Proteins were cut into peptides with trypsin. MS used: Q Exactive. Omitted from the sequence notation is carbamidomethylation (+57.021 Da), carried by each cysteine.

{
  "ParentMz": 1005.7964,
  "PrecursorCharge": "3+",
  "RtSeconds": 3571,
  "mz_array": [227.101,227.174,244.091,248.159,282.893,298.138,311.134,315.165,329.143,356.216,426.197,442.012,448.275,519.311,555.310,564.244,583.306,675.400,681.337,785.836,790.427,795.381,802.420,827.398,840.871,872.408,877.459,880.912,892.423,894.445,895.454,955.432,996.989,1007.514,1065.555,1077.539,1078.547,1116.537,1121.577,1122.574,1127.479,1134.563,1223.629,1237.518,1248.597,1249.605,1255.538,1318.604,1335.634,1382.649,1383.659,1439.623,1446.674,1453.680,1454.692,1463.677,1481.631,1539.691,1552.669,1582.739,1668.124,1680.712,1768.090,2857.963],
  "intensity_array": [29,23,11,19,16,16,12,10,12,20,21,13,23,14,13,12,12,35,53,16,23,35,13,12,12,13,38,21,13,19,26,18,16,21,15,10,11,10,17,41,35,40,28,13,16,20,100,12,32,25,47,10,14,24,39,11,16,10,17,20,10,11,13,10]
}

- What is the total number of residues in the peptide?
  29 residues.

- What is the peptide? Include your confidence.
    KPDELNEEGDQPEAQSNGAESN[+0.9840]GVASLTK: confident, 99%

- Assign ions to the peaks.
    248.159 y2+
  448.275 y4+
  519.311 y5+
  675.400 y7+
  790.427 y8+
  877.459 y9+
  1077.539 y11+
  1134.563 y12+
  1248.597 y13+
  1335.634 y14+
  880.912 y18++
  583.306 b5+
  955.432 b8+
  1127.479 b10+
  564.244 b10++
  1255.538 b11+
  1481.631 b13+
  1552.669 b14+
  840.871 b15++
  1318.604 y14-NH3+
  1446.674 y15-NH3+
  872.408 y18-NH3++
  227.101 b4-NH3++
  1237.518 b11-H2O+
  555.310 a5+
  244.091 int NE
  298.138 int PEA
  311.134 int EAQ-H2O
  315.165 int GVAS
  329.143 int EAQ
  426.197 int QPEA
  1078.547 y11+ isotope
  1249.605 y13+ isotope

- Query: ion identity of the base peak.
  Peak at m/z 1255.538, assigned b11+: the first 11 residues (KPDELNEEGDQ), charge 1+.